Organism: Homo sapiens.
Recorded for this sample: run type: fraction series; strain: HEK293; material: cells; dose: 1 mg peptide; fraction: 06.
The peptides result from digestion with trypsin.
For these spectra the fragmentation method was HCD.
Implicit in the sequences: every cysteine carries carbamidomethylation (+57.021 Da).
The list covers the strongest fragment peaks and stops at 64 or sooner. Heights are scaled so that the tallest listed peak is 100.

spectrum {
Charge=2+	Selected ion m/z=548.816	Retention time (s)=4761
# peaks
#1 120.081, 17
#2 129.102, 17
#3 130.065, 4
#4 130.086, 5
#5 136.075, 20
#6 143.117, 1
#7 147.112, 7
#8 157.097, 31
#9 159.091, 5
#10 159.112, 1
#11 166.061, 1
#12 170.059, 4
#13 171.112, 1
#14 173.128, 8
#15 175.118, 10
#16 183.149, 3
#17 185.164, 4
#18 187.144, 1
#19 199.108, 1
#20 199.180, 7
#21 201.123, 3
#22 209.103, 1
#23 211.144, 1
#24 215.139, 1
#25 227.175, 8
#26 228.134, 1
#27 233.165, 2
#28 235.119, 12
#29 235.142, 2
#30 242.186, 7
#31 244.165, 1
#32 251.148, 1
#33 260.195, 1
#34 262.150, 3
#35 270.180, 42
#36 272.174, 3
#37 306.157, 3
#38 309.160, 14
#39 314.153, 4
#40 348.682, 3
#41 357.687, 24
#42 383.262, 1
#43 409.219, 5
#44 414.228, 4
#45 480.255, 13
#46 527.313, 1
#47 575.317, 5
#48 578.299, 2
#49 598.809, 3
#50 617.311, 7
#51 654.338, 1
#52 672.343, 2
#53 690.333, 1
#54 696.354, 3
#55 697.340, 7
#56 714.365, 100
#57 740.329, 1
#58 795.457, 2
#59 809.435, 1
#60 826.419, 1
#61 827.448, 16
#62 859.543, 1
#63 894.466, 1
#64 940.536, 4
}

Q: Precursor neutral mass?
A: M = (m/z − 1.00728) × 2 = 1095.617 Da.

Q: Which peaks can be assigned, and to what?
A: 175.118 [y1 +R] | 262.150 [y2 +S] | 409.219 [y3 +F] | 480.255 [y4 +A] | 617.311 [y5 +H] | 309.160 [y5 2+] | 714.365 [y6 +P] | 357.687 [y6 2+] | 827.448 [y7 +L] | 414.228 [y7 2+] | 940.536 [y8 +L] | 157.097 [b1 +(carb)-L] | 270.180 [b2 +L] | 383.262 [b3 +L] | 696.354 [y6-H2O] | 697.340 [y6-NH3] | 348.682 [y6-H2O 2+] | 809.435 [y7-H2O] | 129.102 [a1] | 242.186 [a2] | 183.149 [internal-LP-CO] | 199.180 [internal-LL-CO] | 209.103 [internal-HA] | 211.144 [internal-LP] | 227.175 [internal-LL] | 235.119 [internal-PH] | 306.157 [internal-PHA] | 120.081 [imm. F]

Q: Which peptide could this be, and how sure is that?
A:
1) (carb)-LLLPHAFSR | 99%

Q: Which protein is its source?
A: Proline-rich protein PRCC (PRCC, Q92733), residues 198 to 206.

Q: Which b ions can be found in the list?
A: b1, b2 and b3.

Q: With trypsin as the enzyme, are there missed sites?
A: No, none.

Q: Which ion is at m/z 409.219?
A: The peak at m/z 409.219 is the ion y3, which here means the last 3 residues (FSR), charge 1+.